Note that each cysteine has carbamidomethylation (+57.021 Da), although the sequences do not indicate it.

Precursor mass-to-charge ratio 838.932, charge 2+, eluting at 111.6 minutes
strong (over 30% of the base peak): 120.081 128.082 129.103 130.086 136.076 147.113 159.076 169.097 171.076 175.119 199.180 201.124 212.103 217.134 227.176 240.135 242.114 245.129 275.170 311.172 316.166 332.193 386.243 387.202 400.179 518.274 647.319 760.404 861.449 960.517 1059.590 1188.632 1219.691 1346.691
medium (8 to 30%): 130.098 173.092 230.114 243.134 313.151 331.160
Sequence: ASATSAEVVTIEWGGAK
Confidence: 0.99
Modifications: none
Elemental formula: C73H117N19O26
Calculated mass: 1675.8417 Da
Protein: Signal recognition particle subunit SRP68 (srpa-68, Q20822)
Species: Caenorhabditis elegans
What each peak is: 147.113: y1, 275.170: y3, 332.193: y4, 518.274: y5, 647.319: y6, 760.404: y7, 861.449: y8, 960.517: y9, 1059.590: y10, 1188.632: y11, 1346.691: y13, 159.076: b2, 230.114: b3, 331.160: b4, 129.103: y1-H2O, 130.086: y1-NH3, 201.124: y2-NH3, 212.103: b3-H2O, 313.151: b4-H2O, 400.179: b5-H2O, 173.092: internal AT, 243.134: internal IE

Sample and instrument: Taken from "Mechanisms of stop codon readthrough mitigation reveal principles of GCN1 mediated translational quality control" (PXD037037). Species in the dataset: Caenorhabditis elegans and Homo sapiens. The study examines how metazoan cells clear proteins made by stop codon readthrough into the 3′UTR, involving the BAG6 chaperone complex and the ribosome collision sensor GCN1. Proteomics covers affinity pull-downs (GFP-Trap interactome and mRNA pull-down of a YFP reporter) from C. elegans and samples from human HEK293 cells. The protein sample was treated with trypsin for digestion. Instrument used: Q Exactive HF. Fragmentation used: HCD.